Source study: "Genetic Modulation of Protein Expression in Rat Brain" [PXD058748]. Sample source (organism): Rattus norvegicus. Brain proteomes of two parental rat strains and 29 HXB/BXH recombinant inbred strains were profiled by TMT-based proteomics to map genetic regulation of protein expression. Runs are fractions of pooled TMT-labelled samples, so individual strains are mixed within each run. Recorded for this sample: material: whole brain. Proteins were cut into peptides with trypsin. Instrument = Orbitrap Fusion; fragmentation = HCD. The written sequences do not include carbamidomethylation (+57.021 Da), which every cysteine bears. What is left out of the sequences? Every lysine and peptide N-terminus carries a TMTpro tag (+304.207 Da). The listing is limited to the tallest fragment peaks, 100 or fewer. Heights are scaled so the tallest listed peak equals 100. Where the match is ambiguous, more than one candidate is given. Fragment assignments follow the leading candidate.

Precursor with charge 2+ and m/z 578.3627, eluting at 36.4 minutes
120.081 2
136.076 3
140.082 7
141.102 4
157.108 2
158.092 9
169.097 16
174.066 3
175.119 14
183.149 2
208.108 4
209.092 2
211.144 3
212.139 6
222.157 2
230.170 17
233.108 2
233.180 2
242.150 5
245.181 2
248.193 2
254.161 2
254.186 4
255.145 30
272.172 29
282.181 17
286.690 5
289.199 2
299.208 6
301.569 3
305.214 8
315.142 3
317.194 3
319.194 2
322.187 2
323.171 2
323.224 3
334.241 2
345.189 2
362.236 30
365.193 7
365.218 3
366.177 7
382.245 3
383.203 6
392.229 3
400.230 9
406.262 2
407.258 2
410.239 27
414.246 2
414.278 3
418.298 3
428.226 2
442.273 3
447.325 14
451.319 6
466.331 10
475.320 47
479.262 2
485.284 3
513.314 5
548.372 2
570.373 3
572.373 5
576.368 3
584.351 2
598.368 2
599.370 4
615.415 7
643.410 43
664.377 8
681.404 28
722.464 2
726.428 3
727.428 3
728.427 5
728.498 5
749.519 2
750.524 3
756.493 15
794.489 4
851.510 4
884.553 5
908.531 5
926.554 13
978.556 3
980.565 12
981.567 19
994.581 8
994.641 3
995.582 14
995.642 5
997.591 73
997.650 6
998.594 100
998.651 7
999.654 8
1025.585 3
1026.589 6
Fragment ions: 175.119 = y1 +R, 272.172 = y2 +P, 400.230 = y3 +Q, 513.314 = y4 +I, 584.351 = y5 +A, 681.404 = y6 +P, 794.489 = y7 +L, 362.236 = b1 +G, 475.320 = b2 +L, 572.373 = b3 +P, 643.410 = b4 +A, 756.493 = b5 +I, 884.553 = b6 +Q, 157.108 = y1-H2O, 158.092 = y1-NH3, 254.161 = y2-H2O, 255.145 = y2-NH3, 383.203 = y3-NH3, 664.377 = y6-NH3, 334.241 = a1, 447.325 = a2, 615.415 = a4, 728.498 = a5, 282.181 = internal-LPA, 410.239 = internal-PAIQ, 305.214 = intact tag
Peptide: GLPAIQPR
Estimated probability: 99%
Modified residues: only the fixed ones
Calculated mass: 1154.7096 Da
Precursor error: +1.1 ppm
Backbone bonds with an ion: 7 of 7
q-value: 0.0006
Protein: Pyridoxal phosphate homeostasis protein (Plpbp, A0ABK0LN13)
Location: 34-41
Taxon: Rattus norvegicus